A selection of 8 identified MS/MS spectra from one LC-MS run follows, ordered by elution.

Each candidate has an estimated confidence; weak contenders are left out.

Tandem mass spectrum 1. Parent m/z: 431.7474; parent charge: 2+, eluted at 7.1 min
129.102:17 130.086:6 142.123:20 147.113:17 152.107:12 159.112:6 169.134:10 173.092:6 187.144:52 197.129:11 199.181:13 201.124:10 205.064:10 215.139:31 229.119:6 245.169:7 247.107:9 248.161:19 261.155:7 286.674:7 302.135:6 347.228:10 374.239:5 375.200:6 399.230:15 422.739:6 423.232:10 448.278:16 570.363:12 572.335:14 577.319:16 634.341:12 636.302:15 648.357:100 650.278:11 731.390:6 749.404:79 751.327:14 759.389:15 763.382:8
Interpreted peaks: 147.113 y1 | 248.161 y2 | 347.228 y3 | 448.278 y4 | 577.319 y5 | 648.357 y6 | 749.404 y7 | 215.139 b2 | 129.102 y1-H2O | 130.086 y1-NH3 | 731.390 y7-H2O | 197.129 b2-H2O | 187.144 a2 | 422.739 prec-H2O(2+) | 423.232 prec-NH3(2+) | 173.092 internal-TA | 201.124 internal-TV | 302.135 internal-TAE
Putative IDs:
  LTAETVTK	firm, 99%
Molecular formula: C37H67N9O14; Mass error: -0.6 ppm; Matched intensity: 64%; Bonds covered: 7 of 7

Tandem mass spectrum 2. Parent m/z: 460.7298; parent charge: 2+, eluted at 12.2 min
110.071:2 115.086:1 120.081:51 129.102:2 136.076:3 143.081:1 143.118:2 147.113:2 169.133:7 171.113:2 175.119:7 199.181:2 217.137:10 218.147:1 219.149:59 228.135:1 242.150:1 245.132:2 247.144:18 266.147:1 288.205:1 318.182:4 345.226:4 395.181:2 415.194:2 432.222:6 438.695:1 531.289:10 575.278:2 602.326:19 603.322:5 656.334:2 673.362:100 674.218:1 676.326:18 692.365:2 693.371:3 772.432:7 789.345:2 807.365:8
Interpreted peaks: 175.119 y1 | 288.205 y2 | 345.226 y3 | 575.278 y5 | 676.326 y6 | 807.365 y7 | 245.132 b2 | 395.181 y7-H2O(2+) | 217.137 a2 | 318.182 a3
Putative IDs:
  IMTDDGIR	firm, 99%
Molecular formula: C37H65N11O14S; Mass error: +1.9 ppm; Matched intensity: 15%; Bonds covered: 6 of 7
Likely co-fragmented peptide: FVAAVQER/2 at m/z 460.25, with 247.144 b2 | 432.222 y3 | 531.289 y4 | 602.326 y5 | 673.362 y6 | 772.432 y7

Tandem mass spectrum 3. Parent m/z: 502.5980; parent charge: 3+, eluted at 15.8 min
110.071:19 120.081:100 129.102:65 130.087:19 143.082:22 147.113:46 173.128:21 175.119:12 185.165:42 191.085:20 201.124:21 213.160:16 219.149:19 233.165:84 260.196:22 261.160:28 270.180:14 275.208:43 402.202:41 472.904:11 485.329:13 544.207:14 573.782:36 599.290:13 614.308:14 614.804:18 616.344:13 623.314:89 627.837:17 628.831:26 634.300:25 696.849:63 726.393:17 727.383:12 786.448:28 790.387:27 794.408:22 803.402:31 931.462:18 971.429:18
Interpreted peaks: 147.113 y1 | 275.208 y2 | 794.408 y6 | 931.462 y7 | 573.782 y9(2+) | 623.314 y10(2+) | 696.849 y11(2+) | 261.160 b2 | 129.102 y1-H2O | 130.087 y1-NH3 | 614.308 y10-H2O(2+) | 614.804 y10-NH3(2+) | 233.165 a2 | 110.071 Imm-H | 120.081 Imm-F
Putative IDs:
  LFVNTHFQEDKK	firm, 99%
Molecular formula: C69H104N18O20; Mass error: +3.1 ppm; Matched intensity: 56%; Bonds covered: 7 of 11

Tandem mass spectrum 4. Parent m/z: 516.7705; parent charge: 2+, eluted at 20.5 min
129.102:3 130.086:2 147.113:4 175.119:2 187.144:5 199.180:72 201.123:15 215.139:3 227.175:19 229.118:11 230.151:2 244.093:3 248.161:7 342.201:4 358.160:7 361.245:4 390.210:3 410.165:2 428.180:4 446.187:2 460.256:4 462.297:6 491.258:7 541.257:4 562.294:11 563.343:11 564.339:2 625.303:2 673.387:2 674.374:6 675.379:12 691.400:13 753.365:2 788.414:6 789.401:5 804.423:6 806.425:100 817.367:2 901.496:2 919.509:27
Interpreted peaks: 175.119 y1 | 390.210 y4 | 491.258 y5 | 562.294 y6 | 675.379 y7 | 804.423 y8 | 229.118 b2 | 358.160 b3 | 201.123 a2
Putative IDs:
  DLELATASGR	firm, 99%
Molecular formula: C42H73N13O17; Mass error: +1.7 ppm; Matched intensity: 18%; Bonds covered: 6 of 9
Likely co-fragmented peptide: LLDQTTLTK/2 at m/z 516.80, with 147.113 y1 | 227.175 b2 | 248.161 y2 | 342.201 b3 | 361.245 y3 | 563.343 y5 | 691.400 y6 | 806.425 y7 | 919.509 y8

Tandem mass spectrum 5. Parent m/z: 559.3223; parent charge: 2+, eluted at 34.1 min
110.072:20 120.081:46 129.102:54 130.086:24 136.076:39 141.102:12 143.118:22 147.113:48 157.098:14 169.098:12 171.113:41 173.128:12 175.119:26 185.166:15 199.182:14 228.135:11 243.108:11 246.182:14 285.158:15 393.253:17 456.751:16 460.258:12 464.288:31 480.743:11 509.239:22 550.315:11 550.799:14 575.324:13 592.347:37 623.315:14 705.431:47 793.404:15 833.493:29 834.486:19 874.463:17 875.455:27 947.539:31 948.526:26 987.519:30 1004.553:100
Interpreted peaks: 147.113 y1 | 246.182 y2 | 393.253 y3 | 464.288 y4 | 592.347 y5 | 705.431 y6 | 833.493 y7 | 947.539 y8 | 1004.553 y9 | 171.113 b2 | 285.158 b3 | 129.102 y1-H2O | 130.086 y1-NH3 | 575.324 y5-NH3 | 987.519 y9-NH3 | 143.118 a2 | 550.315 prec-H2O(2+) | 243.108 internal-NQ | 460.258 internal-LQAF | 120.081 Imm-F
Putative IDs:
  IGNQLQAFVK	firm, 99%
Molecular formula: C51H84N14O14; Mass error: +0.8 ppm; Matched intensity: 64%; Bonds covered: 9 of 9

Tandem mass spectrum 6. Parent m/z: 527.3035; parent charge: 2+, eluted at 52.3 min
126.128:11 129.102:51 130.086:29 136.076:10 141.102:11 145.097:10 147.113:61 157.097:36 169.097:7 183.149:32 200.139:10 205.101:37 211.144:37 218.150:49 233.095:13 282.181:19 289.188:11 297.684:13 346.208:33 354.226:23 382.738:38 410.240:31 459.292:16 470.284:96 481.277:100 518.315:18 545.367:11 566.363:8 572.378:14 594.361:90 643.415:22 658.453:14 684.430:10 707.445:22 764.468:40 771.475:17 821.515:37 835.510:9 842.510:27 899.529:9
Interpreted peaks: 147.113 y1 | 545.367 y5 | 658.453 y6 | 821.515 y7 | 233.095 b2 | 129.102 y1-H2O | 130.086 y1-NH3 | 205.101 a2 | 136.076 Imm-Y
Putative IDs:
  TMYLITALK	good, 95%
Molecular formula: C49H84N10O13S; Mass error: -1.5 ppm; Matched intensity: 23%; Bonds covered: 4 of 8

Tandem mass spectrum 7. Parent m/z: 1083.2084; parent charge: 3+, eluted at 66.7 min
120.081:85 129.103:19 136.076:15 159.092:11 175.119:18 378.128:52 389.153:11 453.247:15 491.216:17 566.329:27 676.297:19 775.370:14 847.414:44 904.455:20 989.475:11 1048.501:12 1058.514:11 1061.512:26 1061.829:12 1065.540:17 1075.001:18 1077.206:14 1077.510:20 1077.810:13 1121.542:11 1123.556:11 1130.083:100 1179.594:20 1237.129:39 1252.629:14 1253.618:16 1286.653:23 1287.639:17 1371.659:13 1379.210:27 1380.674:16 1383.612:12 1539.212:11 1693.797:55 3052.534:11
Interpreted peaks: 1252.629 y10 | 1693.797 y14 | 847.414 y14(2+) | 1130.083 y19(2+) | 1179.594 y20(2+) | 1237.129 y21(2+) | 1286.653 y22(2+) | 1379.210 y24(2+) | 378.128 b3 | 491.216 b4 | 676.297 b6 | 775.370 b7 | 989.475 b9 | 129.103 y1-H2O | 1121.542 y19-NH3(2+) | 1077.206 prec-H2O(3+) | 1077.510 prec-NH3(3+) | 453.247 internal-PLNQ | 566.329 internal-PLNQI | 120.081 Imm-F | 136.076 Imm-Y
Putative IDs:
  DDFLGQVDVPLNQIPTENPNTERPYTFK	good, 90%
Molecular formula: C145H219N37O48; Mass error: +6.2 ppm; Matched intensity: 70%; Bonds covered: 8 of 27

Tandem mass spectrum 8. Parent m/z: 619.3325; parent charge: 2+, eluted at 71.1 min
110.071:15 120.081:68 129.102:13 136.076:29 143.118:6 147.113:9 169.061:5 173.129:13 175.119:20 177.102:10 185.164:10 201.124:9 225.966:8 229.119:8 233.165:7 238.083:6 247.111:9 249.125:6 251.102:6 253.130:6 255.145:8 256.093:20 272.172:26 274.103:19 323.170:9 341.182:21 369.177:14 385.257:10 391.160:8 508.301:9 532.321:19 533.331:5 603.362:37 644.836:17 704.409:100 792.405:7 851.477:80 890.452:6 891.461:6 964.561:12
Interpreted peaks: 175.119 y1 | 272.172 y2 | 385.257 y3 | 532.321 y4 | 603.362 y5 | 704.409 y6 | 851.477 y7 | 964.561 y8 | 274.103 b3 | 255.145 y2-NH3 | 169.061 b2-H2O | 256.093 b3-H2O | 369.177 b4-H2O | 173.129 internal-SL-CO | 201.124 internal-SL | 249.125 internal-FT | 120.081 Imm-F
Putative IDs:
  EGSLFTAFLPR	firm, 99%
Molecular formula: C58H88N14O16; Mass error: +0.1 ppm; Matched intensity: 67%; Bonds covered: 8 of 10

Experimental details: The sample material stems from Scophthalmus maximus. The sample: material: liver lipid droplets; time: 48 hours post-injection; treatment: PBS injection (control). Protease for the digest: trypsin. Instrument used: Q Exactive HF. Fragmentation used: HCD.